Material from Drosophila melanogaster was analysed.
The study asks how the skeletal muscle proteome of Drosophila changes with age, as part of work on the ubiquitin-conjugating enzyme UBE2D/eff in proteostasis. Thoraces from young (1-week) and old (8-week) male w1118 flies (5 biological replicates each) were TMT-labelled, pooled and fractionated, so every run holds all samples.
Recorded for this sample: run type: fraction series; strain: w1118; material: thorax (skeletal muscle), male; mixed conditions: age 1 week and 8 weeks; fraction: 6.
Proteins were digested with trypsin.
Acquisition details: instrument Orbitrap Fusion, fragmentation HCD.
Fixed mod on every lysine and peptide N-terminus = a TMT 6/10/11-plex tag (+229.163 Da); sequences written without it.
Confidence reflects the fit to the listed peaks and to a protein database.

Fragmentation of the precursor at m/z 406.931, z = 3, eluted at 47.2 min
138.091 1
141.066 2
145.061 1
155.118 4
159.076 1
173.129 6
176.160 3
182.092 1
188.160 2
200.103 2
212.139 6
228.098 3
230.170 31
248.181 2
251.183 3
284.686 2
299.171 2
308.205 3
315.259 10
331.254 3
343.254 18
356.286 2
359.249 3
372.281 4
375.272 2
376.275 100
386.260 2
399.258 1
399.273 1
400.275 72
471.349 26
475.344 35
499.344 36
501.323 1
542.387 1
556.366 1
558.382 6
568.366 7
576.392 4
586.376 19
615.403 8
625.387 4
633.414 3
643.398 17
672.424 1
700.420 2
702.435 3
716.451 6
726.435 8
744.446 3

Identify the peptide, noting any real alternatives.
* LGVSGTVK - 99%

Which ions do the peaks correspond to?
[(141.066, "int GT-H2O"), (145.061, "int SG"), (159.076, "int GT"), (230.170, "whole tag"), (308.205, "y(4)-H2O++"), (315.259, "a(1)"), (343.254, "b(1)"), (359.249, "y(1)-NH3"), (372.281, "a(2)"), (376.275, "y(1)"), (400.275, "b(2)"), (471.349, "a(3)"), (475.344, "y(2)"), (499.344, "b(3)"), (558.382, "y(3)-H2O"), (568.366, "b(4)-H2O"), (576.392, "y(3)"), (586.376, "b(4)"), (615.403, "y(4)-H2O"), (625.387, "b(5)-H2O"), (633.414, "y(4)"), (643.398, "b(5)"), (702.435, "y(5)-H2O"), (716.451, "a(6)"), (726.435, "b(6)-H2O"), (744.446, "b(6)")]

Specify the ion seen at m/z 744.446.
The peak at m/z 744.446 comes from b(6), that is, the first 6 residues (LGVSGT), charge 1+.